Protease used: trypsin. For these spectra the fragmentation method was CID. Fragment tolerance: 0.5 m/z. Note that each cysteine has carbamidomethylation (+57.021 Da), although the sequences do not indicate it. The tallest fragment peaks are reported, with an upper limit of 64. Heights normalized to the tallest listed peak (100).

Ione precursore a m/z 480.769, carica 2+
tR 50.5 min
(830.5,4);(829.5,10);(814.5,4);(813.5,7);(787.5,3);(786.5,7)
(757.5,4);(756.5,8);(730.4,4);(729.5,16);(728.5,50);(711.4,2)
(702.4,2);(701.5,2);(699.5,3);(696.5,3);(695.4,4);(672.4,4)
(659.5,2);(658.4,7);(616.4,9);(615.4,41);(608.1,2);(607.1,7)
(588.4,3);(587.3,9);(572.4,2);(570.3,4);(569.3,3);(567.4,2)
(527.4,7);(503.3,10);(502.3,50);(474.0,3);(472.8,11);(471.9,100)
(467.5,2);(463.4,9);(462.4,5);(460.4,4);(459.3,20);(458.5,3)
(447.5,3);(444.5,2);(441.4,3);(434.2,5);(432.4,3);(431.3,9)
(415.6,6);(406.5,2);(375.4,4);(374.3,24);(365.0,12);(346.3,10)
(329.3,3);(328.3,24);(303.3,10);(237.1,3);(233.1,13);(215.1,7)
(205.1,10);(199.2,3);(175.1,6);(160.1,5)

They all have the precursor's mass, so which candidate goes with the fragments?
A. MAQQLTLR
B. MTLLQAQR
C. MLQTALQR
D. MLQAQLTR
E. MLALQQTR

Option B. Matched ions (b and y): 7 for A, 15 for B, 8 for C, 7 for D and 4 for E.

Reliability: almost certain
Matched peaks: y1 = 175.1; a2 = 205.1; b2-H2O = 215.1; b2 = 233.1; y2 = 303.3; b3-H2O = 328.3; b3 = 346.3; y6++ = 365.0; y3 = 374.3; y3 13C = 375.4; a4 = 431.3; b4-H2O = 441.4; b4 = 459.3; b4 13C = 460.4; parent-H2O++ = 471.9; y4 = 502.3; y4 13C = 503.3; b5-H2O = 569.3; b5-NH3 = 570.3; b5 = 587.3; b5 13C = 588.4; y5 = 615.4; y5 13C = 616.4; b6 = 658.4; b6 13C = 659.5; y6 = 728.5; y6 13C = 729.5; b7 = 786.5; b7 13C = 787.5; y7 = 829.5; y7 13C = 830.5